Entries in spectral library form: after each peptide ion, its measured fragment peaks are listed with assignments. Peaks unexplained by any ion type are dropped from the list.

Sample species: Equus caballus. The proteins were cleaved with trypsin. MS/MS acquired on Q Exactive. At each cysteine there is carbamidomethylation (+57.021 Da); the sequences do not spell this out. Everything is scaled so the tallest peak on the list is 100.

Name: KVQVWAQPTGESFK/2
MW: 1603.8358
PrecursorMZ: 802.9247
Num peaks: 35
101.071 3 imm Q
101.107 5 a1
102.055 4 imm E
120.081 19 imm F
129.102 100 y1-H2O
130.086 6 y1-NH3
147.112 27 y1
159.092 6 imm W
200.139 15 internal-VQ-CO
210.160 6 b2-H2O
228.134 41 internal-VQ
228.170 5 b2
277.155 4 y2-NH3
294.180 20 y2
327.202 6 internal-VQV
338.217 15 b3-H2O
356.228 15 b3
381.213 22 y3
427.302 14 a4
438.271 7 b4-NH3
455.296 19 b4
567.276 11 y5
641.375 12 b5
680.336 8 y12-H2O++
765.377 88 y7
793.924 4 parent-H2O++
794.409 18 parent-NH3++
840.469 20 b7
876.406 26 y8-NH3
893.433 13 y8
964.471 51 y9
1150.552 71 y10
1249.619 27 y11
1377.668 14 y12
1476.744 13 y13
Probability: 0.99

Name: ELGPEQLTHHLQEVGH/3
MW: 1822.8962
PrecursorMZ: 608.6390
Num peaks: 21
110.071 8 imm H
156.077 16 y1
213.098 12 y2
215.139 34 a2
225.123 15 b2-H2O
243.134 16 b2
508.240 13 b5-H2O
508.924 15 y13+++
509.259 24 y13+++ iso1
527.932 60 y14+++
569.273 9 y5
585.804 16 y10++
602.637 65 parent-H2O+++
602.971 100 parent-H2O+++ iso1
682.356 8 y6
714.355 12 y12++
762.881 11 y13++
763.387 14 y13++ iso1
782.387 9 y14-H2O++
791.395 43 y14++
825.919 9 b15-H2O++
Probability: 0.99

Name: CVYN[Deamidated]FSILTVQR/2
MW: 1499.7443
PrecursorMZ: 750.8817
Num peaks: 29
120.081 4 imm F
133.043 8 a1
136.076 11 imm Y
175.119 7 y1
232.111 100 a2
235.107 2 internal-FS
242.095 2 b2-H2O
260.106 45 b2
279.096 3 internal-YN[Deamidated]
286.151 2 y2-NH3
303.177 4 y2
395.174 1 a3
402.246 5 y3
423.169 8 b3
426.165 1 internal-YN[Deamidated]F
486.266 1 y4-NH3
503.292 11 y4
520.184 1 b4-H2O
616.377 15 y5
621.327 2 y10++
729.460 8 y6
741.872 1 parent-H2O++
816.492 31 y7
963.560 15 y8
1060.579 2 y9-H2O
1061.567 2 y9-NH3
1078.589 30 y9
1223.641 2 y10-H2O
1241.653 40 y10
Probability: 0.99

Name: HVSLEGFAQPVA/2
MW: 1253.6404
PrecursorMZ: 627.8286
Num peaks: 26
101.071 10 imm Q
110.071 17 imm H
120.081 61 imm F
169.133 100 internal-PV-CO
189.123 14 y2
197.128 91 internal-PV
200.102 19 internal-AQ
209.139 19 a2
237.134 24 b2
286.175 98 y3
324.165 4 b3
385.695 14 b7++
396.223 4 y4-H2O
421.213 21 b8++
437.250 5 b4
566.291 21 b5
605.298 5 b6-H2O
623.313 33 b6
742.387 9 a7
752.369 10 b7-H2O
770.382 52 b7
813.423 4 a8
841.418 36 b8
941.477 3 a9
951.461 8 b9-H2O
969.477 80 b9
Probability: 0.99